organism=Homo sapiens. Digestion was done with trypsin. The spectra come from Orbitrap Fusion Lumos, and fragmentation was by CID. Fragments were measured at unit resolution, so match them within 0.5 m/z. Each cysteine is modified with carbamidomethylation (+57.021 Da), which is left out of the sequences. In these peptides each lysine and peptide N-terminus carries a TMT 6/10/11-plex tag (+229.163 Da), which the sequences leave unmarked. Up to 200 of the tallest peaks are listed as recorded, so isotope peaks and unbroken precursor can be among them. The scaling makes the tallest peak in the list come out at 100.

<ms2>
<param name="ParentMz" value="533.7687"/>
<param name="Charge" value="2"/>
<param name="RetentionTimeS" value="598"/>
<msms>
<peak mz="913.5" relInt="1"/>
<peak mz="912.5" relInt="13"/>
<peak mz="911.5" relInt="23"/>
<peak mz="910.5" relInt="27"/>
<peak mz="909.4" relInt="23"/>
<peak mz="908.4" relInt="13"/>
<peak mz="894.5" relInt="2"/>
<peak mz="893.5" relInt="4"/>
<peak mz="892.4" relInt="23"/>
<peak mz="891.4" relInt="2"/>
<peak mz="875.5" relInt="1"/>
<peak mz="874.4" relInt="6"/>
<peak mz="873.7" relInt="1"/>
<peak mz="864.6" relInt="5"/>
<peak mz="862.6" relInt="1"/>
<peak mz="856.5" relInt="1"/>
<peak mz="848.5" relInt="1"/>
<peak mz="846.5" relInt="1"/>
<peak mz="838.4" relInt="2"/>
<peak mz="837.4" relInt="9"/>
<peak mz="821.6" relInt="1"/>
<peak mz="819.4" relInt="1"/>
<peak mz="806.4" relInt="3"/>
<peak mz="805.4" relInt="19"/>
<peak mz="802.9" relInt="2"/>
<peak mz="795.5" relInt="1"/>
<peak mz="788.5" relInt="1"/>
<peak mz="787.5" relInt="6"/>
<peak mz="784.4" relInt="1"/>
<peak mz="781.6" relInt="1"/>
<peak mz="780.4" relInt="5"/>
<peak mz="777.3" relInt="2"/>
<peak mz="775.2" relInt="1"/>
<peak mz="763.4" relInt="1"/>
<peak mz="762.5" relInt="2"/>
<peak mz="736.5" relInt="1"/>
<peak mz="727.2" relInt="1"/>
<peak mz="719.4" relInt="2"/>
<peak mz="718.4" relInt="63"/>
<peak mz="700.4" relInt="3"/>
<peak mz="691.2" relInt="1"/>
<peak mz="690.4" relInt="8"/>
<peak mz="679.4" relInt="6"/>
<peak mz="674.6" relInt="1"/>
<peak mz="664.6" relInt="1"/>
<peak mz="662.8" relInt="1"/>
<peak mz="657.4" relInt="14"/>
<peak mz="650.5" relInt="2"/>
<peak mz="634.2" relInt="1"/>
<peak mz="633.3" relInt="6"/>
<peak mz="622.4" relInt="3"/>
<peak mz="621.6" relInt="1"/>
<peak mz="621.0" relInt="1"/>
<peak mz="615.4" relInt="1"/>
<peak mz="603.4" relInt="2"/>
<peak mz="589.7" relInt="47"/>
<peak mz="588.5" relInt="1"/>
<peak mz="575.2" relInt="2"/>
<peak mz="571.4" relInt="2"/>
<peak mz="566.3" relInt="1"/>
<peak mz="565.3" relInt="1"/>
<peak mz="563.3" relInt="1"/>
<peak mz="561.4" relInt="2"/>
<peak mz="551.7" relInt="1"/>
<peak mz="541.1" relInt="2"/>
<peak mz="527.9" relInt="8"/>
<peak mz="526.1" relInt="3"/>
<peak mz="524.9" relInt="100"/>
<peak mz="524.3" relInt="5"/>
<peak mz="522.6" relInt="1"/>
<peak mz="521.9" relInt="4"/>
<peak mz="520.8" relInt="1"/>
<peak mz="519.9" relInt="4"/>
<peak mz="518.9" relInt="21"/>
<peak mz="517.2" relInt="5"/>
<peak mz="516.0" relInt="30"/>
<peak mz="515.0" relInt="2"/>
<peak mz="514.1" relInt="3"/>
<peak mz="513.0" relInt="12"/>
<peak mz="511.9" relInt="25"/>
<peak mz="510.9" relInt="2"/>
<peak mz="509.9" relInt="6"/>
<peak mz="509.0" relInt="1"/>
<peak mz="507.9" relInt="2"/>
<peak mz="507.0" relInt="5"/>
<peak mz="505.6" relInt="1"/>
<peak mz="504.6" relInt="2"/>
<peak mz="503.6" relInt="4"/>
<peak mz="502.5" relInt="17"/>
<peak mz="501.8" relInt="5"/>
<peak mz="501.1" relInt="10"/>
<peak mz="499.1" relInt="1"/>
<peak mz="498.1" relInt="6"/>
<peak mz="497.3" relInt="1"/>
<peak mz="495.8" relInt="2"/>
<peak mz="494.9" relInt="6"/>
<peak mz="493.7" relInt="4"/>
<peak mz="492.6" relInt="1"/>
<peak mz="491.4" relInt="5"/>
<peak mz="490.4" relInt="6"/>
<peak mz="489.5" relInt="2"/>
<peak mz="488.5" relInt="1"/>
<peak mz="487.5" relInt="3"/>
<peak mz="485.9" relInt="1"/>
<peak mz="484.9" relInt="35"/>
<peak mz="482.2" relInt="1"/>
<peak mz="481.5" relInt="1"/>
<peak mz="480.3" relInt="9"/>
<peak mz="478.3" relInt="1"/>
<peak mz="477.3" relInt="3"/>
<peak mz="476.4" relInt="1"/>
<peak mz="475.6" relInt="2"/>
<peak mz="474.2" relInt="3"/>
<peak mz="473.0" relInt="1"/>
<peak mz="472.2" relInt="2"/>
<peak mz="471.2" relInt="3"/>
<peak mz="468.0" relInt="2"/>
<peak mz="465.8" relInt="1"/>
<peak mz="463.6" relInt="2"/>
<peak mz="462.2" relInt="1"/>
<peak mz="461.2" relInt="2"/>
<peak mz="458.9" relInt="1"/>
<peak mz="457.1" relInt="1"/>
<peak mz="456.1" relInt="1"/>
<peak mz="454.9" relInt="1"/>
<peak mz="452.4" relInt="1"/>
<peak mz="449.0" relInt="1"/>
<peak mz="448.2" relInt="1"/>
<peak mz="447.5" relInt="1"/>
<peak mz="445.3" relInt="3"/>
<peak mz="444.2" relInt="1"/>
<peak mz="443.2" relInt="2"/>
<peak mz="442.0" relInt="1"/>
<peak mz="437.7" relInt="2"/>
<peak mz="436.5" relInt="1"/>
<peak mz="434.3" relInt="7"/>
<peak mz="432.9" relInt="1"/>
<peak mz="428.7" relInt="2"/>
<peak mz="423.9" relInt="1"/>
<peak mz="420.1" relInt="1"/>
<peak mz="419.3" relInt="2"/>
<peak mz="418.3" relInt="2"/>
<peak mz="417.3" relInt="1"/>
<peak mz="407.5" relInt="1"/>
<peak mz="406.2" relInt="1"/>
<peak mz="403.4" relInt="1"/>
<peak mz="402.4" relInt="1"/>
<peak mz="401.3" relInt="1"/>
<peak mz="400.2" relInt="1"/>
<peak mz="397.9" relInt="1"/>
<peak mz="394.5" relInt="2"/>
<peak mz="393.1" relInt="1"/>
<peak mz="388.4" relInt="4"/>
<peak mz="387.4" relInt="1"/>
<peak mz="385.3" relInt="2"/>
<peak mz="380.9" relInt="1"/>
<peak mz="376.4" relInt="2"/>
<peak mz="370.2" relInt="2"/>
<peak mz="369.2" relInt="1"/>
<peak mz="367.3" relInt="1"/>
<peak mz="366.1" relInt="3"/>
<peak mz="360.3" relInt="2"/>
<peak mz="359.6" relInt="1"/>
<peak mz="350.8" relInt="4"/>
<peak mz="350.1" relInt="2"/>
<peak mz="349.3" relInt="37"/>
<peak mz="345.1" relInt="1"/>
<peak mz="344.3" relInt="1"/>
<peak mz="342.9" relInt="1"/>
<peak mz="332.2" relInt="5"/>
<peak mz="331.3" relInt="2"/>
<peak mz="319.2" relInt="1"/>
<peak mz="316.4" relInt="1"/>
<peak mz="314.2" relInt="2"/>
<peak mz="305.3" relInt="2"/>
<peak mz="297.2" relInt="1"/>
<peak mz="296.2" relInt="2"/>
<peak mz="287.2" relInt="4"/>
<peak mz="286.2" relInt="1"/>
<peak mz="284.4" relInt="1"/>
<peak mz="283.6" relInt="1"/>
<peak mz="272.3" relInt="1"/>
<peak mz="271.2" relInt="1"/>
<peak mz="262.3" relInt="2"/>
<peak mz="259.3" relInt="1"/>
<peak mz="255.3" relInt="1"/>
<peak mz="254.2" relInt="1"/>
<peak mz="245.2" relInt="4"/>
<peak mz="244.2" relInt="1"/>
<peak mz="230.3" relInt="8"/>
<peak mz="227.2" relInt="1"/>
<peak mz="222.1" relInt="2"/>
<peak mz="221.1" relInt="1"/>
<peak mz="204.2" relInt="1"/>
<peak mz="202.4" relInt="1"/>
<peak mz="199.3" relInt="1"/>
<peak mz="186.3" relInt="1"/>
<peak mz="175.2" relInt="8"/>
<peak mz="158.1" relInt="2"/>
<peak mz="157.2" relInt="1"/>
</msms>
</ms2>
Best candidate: GTGGSESSR (99%)
Modifications: only the fixed ones
Calculated monoisotopic mass: 1065.5254 Da
Precursor mass error: -2.3 ppm
Source protein: SUN domain-containing protein 2 (SUN2, Q9UH99)
Protein positions: 106-114
Species: Homo sapiens
Neutral mass: 1065.523 Da
Fragment ions: [(524.9, "p-H2O++"), (718.4, "b6"), (349.3, "y3"), (892.4, "b8"), (805.4, "b7"), (502.5, "b4"), (690.4, "a6"), (175.2, "y1"), (787.5, "b7-H2O"), (679.4, "y7"), (874.4, "b8-H2O"), (780.4, "y8"), (332.2, "y3-NH3"), (287.2, "b1"), (503.6, "b4 M+1"), (388.4, "b2"), (893.5, "b8 M+1"), (245.2, "y2-NH3"), (445.3, "b3"), (700.4, "b6-H2O"), (622.4, "y6"), (806.4, "b7 M+1"), (571.4, "b5-H2O"), (719.4, "b6 M+1"), (360.3, "a2"), (350.1, "y3 M+1"), (788.5, "b7-H2O M+1"), (781.6, "y8 M+1"), (875.5, "b8-H2O M+1")]